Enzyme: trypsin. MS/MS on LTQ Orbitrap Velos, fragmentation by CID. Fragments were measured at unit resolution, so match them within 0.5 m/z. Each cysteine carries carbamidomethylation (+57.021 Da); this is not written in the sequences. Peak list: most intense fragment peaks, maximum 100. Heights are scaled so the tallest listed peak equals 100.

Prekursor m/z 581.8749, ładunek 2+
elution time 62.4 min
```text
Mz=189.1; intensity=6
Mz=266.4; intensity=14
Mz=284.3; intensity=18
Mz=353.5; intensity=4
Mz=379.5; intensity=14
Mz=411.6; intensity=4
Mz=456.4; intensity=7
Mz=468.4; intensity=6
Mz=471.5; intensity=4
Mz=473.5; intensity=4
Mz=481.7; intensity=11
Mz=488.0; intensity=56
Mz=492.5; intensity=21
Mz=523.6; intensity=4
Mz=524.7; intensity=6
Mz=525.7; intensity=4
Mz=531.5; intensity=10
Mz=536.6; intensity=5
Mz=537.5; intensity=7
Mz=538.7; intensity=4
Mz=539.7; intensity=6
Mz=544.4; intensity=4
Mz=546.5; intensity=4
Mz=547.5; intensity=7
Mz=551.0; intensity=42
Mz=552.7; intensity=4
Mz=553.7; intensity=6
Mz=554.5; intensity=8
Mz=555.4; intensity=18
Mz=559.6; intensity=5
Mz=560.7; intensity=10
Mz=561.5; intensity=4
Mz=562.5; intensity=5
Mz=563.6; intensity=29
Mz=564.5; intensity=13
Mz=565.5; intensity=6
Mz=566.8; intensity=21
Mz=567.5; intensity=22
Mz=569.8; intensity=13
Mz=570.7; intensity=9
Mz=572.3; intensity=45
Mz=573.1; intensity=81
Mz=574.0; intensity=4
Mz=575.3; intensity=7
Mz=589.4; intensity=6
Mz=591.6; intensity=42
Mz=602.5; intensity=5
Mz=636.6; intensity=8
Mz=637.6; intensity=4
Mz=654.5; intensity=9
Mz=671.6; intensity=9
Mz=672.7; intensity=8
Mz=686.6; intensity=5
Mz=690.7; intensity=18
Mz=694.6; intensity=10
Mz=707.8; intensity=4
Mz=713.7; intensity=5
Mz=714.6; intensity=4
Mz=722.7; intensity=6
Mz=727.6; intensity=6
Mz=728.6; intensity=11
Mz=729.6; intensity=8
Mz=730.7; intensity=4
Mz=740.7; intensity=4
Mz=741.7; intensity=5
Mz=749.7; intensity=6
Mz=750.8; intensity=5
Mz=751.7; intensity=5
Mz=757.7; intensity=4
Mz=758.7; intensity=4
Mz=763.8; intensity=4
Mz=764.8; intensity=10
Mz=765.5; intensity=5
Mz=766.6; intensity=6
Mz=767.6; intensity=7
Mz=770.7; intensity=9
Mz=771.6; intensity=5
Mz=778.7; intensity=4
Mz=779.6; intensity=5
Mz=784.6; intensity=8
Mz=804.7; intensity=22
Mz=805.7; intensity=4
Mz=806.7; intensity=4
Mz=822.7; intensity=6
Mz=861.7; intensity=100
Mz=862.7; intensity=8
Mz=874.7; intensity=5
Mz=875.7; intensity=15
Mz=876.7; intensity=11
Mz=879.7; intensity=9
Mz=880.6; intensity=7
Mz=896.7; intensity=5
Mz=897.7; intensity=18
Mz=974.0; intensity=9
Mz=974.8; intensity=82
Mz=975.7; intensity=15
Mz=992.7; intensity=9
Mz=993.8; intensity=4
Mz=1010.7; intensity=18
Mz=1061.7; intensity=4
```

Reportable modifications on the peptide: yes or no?
Yes, report a heavy SILAC label on K11.

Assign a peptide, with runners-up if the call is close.
#1 TSLGNVVLLLK(+6) (highly likely, 90%)

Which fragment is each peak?
266.4 -> y2, 379.5 -> y3, 492.5 -> y4, 591.6 -> y5, 690.7 -> y6, 804.7 -> y7, 861.7 -> y8, 974.8 -> y9, 488.0 -> y9(2+), 1061.7 -> y10, 531.5 -> y10(2+), 189.1 -> b2, 473.5 -> b5, 671.6 -> b7, 784.6 -> b8, 897.7 -> b9, 1010.7 -> b10, 284.3 -> b3-18, 456.4 -> b5-17, 554.5 -> b6-18, 555.4 -> b6-17, 654.5 -> b7-17, 766.6 -> b8-18, 767.6 -> b8-17, 879.7 -> b9-18, 992.7 -> b10-18, 544.4 -> a6, 573.1 -> precursor-18(2+), 805.7 -> y7 M+1, 862.7 -> y8 M+1, 975.7 -> y9 M+1

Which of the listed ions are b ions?
b2, b5, b7, b8, b9 and b10.

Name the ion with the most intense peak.
m/z 861.7: y8, the last 8 residues (GNVVLLLK), charge 1+.

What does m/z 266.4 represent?
m/z: 266.4 | Ion: y2 | Description: the last 2 residues (LK), charge 1+

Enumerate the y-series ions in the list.
y2, y3, y4, y5, y6, y7, y8, y9 and y10.